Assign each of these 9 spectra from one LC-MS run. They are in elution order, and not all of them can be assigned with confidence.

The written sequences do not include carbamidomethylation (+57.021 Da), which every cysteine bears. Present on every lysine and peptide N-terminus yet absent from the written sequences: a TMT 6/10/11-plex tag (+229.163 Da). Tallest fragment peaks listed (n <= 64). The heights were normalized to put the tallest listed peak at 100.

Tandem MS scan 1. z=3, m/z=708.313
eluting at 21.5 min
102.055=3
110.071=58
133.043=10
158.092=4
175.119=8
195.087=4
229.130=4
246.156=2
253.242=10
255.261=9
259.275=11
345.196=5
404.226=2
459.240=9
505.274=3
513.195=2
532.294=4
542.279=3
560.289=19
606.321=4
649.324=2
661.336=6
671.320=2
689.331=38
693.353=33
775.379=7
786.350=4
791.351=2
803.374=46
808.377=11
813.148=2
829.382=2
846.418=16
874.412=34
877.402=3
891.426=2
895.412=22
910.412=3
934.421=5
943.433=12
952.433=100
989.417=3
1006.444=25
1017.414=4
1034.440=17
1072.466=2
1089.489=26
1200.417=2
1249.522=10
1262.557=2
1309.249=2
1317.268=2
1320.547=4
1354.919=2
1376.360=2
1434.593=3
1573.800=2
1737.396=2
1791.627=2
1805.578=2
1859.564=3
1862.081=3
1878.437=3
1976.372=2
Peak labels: immonium E at 102.055 | immonium H at 110.071 | immonium C(cam) at 133.043 | y1-NH3 at 158.092 | y1 at 175.119 | int(HG) at 195.087 | y2-NH3 at 229.130 | y2 at 246.156 | b1 at 345.196 | y4 at 404.226 | b2 at 459.240 | y5 at 505.274 | a3 at 532.294 | b3-H2O at 542.279 | b3 at 560.289 | y6 at 606.321 | a4 at 661.336 | b4-H2O at 671.320 | b4 at 689.331 | y7 at 693.353 | a5 at 775.379 | b5-NH3 at 786.350 | y8-NH3 at 791.351 | b5 at 803.374 | y8 at 808.377 | a6 at 846.418 | b6 at 874.412 | y9-H2O at 877.402 | y9 at 895.412 | y10-H2O at 934.421 | y10 at 952.433 | a7 at 1006.444 | b7-NH3 at 1017.414 | b7 at 1034.440 | y11-NH3 at 1072.466 | y11 at 1089.489 | y12 at 1249.522 | y14 at 1434.593
Possible peptides:
#1 DNTENACHGSDSTTSAAR | 0.99
Molecular formula: C78[13C]4H132N27[15N]O36S; Bonds covered: 16 of 17

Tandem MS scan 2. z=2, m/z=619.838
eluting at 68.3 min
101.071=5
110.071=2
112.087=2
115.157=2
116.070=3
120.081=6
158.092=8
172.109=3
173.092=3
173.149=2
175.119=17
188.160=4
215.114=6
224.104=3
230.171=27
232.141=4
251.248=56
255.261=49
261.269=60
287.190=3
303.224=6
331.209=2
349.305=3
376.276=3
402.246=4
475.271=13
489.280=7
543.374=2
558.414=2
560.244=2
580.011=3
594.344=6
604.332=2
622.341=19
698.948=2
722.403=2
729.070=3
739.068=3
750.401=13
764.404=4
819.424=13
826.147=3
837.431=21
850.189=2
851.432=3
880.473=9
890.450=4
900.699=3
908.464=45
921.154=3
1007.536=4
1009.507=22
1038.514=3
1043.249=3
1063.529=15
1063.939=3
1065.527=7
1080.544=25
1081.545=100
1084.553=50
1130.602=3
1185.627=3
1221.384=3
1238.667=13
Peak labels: immonium Q at 101.071 | immonium R-NH3 at 112.087 | immonium F at 120.081 | y1-NH3 at 158.092 | y1 at 175.119 | y2-NH3 at 215.114 | tag ion at 230.171 | y2 at 232.141 | a1 at 303.224 | y3 at 331.209 | y4 at 402.246 | b3 at 475.271 | y5 at 489.280 | a4 at 594.344 | b4-H2O at 604.332 | b4 at 622.341 | a5 at 722.403 | b5 at 750.401 | y7 at 764.404 | b6-H2O at 819.424 | b6 at 837.431 | y8 at 851.432 | a7 at 880.473 | b7-H2O at 890.450 | b7 at 908.464 | b8 at 1007.536 | prec at 1238.667
Possible peptides:
#1 TGSFQSAVGR | 0.99
Molecular formula: C50[13C]4H88N15[15N]O17; Bonds covered: 8 of 9

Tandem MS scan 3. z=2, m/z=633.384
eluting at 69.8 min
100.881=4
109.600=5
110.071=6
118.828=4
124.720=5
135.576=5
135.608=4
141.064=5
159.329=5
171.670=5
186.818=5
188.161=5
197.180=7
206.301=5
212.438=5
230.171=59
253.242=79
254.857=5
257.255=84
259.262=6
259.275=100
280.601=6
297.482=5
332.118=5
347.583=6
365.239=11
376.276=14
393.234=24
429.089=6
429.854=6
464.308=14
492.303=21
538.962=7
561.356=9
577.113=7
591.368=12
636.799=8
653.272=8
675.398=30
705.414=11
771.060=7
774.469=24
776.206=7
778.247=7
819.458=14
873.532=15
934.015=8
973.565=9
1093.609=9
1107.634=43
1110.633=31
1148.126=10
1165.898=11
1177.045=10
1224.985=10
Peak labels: tag ion at 230.171 | a1 at 365.239 | y1 at 376.276 | b1 at 393.234 | a2 at 464.308 | b2 at 492.303 | y3 at 561.356 | b3 at 591.368 | y4 at 675.398 | b4 at 705.414 | y5 at 774.469 | b5 at 819.458 | y6 at 873.532
Possible peptides:
#1 YVVNNAK | 0.99
Molecular formula: C52[13C]8H98N12[15N]2O15; Bonds covered: 6 of 6

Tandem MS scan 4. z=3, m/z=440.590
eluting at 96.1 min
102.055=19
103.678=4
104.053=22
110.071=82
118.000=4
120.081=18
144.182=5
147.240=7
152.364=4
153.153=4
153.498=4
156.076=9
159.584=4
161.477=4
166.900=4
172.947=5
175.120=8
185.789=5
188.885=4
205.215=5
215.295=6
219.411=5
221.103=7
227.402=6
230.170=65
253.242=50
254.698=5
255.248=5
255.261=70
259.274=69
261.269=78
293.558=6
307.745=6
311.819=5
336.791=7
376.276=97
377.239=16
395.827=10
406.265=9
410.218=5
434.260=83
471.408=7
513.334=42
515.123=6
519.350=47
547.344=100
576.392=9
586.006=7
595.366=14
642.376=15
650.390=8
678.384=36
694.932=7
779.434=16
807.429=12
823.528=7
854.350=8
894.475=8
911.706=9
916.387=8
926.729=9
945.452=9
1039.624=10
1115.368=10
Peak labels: immonium E at 102.055 | immonium M at 104.053 | immonium H at 110.071 | immonium F at 120.081 | tag ion at 230.170 | y1 at 376.276 | b1 at 377.239 | a2 at 406.265 | b2 at 434.260 | y2 at 513.334 | a3 at 519.350 | b3 at 547.344 | y3 at 642.376 | a4 at 650.390 | b4 at 678.384 | a5 at 779.434 | b5 at 807.429
Possible peptides:
#1 FGLMEHK | 0.99
Molecular formula: C55[13C]8H100N12[15N]2O14S; Bonds covered: 6 of 6

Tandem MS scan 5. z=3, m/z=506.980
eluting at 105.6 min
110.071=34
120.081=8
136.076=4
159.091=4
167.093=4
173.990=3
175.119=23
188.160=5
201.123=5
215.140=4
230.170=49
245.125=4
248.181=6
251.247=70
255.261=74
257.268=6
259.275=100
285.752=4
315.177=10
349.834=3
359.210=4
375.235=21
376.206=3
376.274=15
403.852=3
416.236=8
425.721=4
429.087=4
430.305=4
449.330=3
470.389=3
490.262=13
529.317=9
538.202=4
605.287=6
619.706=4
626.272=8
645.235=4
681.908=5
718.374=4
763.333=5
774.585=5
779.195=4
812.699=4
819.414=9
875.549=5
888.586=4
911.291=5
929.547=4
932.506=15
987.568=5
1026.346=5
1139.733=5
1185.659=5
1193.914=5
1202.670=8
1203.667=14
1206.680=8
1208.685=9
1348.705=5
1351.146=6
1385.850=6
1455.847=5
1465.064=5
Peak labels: y1 at 175.119 | tag ion at 230.170 | y2-NH3 at 245.125 | y3 at 375.235 | y4 at 490.262 | y5 at 605.287 | y6 at 718.374 | y7 at 819.414 | y8 at 932.506
Possible peptides:
#1 KLTLDDLSR | 0.90
Molecular formula: C61[13C]8H121N15[15N]2O20; Bonds covered: 7 of 8

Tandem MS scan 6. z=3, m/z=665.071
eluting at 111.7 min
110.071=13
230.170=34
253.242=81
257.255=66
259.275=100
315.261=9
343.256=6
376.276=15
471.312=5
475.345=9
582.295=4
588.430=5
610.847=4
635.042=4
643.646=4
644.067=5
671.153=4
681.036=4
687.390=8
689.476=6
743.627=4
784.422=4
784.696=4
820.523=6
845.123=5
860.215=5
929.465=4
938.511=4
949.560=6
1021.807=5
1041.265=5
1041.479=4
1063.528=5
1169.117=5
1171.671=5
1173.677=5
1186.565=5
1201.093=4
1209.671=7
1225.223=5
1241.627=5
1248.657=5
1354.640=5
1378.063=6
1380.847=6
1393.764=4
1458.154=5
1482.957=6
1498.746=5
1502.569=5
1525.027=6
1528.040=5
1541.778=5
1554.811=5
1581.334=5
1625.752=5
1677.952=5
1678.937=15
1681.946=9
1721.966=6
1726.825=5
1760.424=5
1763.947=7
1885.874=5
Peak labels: tag ion at 230.170 | a1 at 315.261 | b1 at 343.256 | y1 at 376.276 | b2 at 471.312 | y2 at 475.345 | y3 at 588.430 | b4 at 687.390 | y4 at 689.476 | y5 at 820.523 | y6 at 949.560 | b6 at 1173.677
Possible peptides:
#1 LQTDKEMTIVK | 0.90
Molecular formula: C80[13C]12H160N17[15N]3O25S; Bonds covered: 9 of 10

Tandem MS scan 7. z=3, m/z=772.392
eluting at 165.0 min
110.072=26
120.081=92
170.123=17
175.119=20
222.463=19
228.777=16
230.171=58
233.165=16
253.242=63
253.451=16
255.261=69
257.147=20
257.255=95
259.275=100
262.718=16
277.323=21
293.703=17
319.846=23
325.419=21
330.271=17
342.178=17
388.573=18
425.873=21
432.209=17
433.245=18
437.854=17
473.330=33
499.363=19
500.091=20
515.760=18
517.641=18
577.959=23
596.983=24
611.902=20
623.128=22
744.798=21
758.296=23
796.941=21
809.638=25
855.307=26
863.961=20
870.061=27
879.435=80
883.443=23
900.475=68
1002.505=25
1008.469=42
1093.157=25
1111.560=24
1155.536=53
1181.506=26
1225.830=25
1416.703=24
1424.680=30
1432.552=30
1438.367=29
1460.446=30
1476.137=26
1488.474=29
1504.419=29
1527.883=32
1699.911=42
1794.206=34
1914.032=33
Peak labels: immonium F at 120.081 | y1 at 175.119 | tag ion at 230.171 | y3-NH3 at 342.178 | b7-NH3^2 at 515.760 | y8 at 879.435 | b6-NH3 at 883.443 | b6 at 900.475 | y9 at 1008.469 | y10 at 1155.536
Possible peptides:
#1 GRDVQDFLFESFATNPSR | 0.90
Molecular formula: C100[13C]4H156N27[15N]O32; Bonds covered: 5 of 17

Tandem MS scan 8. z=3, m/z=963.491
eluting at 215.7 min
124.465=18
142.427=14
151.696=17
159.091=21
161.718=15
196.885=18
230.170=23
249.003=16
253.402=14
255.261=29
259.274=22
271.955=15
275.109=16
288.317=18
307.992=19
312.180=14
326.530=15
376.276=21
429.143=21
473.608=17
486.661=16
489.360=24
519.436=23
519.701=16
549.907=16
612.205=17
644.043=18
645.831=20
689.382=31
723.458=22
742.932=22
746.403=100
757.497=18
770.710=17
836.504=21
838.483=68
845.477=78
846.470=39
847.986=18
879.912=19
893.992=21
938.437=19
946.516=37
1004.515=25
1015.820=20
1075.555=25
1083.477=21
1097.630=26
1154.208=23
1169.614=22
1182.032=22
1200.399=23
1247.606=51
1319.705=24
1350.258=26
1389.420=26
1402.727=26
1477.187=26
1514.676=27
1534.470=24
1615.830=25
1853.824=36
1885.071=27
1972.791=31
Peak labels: immonium W at 159.091 | tag ion at 230.170 | y1 at 376.276 | y2 at 489.360 | b4 at 689.382 | y4 at 723.458 | b5 at 746.403 | y5 at 838.483 | b6 at 845.477 | b7 at 946.516 | b8 at 1075.555 | b10 at 1247.606
Possible peptides:
#1 VSCLGVTEDGMAVATGSWDSFLK | 0.90
Molecular formula: C121[13C]8H204N28[15N]2O40S2; Bonds covered: 10 of 22

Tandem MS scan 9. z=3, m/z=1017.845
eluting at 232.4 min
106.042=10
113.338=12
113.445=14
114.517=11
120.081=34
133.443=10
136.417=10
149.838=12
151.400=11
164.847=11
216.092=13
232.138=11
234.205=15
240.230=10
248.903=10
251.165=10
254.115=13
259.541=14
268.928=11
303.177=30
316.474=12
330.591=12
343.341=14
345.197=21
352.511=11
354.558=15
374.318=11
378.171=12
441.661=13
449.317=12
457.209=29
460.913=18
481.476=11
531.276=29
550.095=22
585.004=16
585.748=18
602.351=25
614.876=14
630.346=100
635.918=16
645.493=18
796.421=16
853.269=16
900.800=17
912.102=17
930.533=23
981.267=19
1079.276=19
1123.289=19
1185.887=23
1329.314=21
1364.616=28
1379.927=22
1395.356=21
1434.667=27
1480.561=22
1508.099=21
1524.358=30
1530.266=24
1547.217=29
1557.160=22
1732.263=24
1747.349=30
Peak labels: immonium F at 120.081 | y2 at 303.177 | b1 at 345.197 | int(PPFD) at 457.209 | b2 at 531.276 | a3 at 602.351 | b3 at 630.346 | y12 at 1434.667
Possible peptides:
#1 DWVPPFDTFALVAGDQHFITFDQR | 0.60
#2 another sequence or form | 0.40

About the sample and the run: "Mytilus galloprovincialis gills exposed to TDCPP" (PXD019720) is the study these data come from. Taxonomy: Mytilus galloprovincialis. Sample conditions: run type: fraction series; material: gills; mixed conditions: control, solvent control (acetone) and TDCPP 10 µg/L at 7 and 28 days; extract: high pH reversed-phase peptide fraction; fraction: fraction 6. Proteins were digested with trypsin. Run on LTQ Orbitrap Elite.